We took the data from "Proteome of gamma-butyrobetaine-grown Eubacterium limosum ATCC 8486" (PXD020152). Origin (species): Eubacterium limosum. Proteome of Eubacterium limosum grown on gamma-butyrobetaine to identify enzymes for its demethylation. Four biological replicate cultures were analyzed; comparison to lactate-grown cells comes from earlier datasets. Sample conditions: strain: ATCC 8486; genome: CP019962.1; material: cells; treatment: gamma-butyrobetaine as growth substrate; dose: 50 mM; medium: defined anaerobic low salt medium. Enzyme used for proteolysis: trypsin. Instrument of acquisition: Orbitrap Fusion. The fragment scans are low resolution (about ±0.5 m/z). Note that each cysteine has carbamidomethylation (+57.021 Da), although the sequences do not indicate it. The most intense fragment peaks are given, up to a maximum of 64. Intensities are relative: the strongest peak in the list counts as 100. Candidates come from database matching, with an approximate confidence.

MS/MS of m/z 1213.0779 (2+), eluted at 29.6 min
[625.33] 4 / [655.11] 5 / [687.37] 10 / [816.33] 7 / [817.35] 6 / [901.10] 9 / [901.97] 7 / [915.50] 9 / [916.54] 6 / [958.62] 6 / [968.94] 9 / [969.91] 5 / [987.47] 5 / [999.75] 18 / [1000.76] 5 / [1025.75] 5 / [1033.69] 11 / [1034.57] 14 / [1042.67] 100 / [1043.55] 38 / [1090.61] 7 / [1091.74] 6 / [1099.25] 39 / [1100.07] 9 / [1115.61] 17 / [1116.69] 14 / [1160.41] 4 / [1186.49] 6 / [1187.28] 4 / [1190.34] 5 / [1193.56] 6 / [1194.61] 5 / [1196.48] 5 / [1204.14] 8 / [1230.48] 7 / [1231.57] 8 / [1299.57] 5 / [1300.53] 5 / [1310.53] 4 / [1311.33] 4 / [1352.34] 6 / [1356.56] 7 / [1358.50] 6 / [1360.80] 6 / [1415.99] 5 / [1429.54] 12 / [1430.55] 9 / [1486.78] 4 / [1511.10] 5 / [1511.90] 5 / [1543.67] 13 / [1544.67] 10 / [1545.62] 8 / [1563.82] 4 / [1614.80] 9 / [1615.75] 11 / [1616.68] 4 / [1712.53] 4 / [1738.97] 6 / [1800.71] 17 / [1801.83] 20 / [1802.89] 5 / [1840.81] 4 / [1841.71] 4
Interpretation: VEIPADWANAQDEAVEAKDEPK (99%)
Formula: C105H161N27O39 | Calculated monoisotopic mass: 2424.1445 Da | Precursor error: -1.3 ppm | Intensity explained: 57% | Cleavages seen: 13 of 21 | Measured neutral mass: 2424.141 Da | Order taken from the database: V1-E2, P4-A5, E13-A14, A17-K22
Identified fragments:
  625.33 b6
  687.37 y6
  816.33 y7
  901.10 y16 2+
  915.50 y8
  916.54 y8 13C
  958.62 y17 2+
  1033.69 y19-H2O 2+
  1042.67 y19 2+
  1099.25 y20 2+
  1115.61 y10
  1116.69 y10 13C
  1204.14 precursor-H2O 2+
  1230.48 y11
  1310.53 b12
  1311.33 b12 13C
  1358.50 y12
  1429.54 y13
  1430.55 y13 13C
  1543.67 y14
  1544.67 y14 13C
  1614.80 y15
  1615.75 y15 13C
  1800.71 y16
  1801.83 y16 13C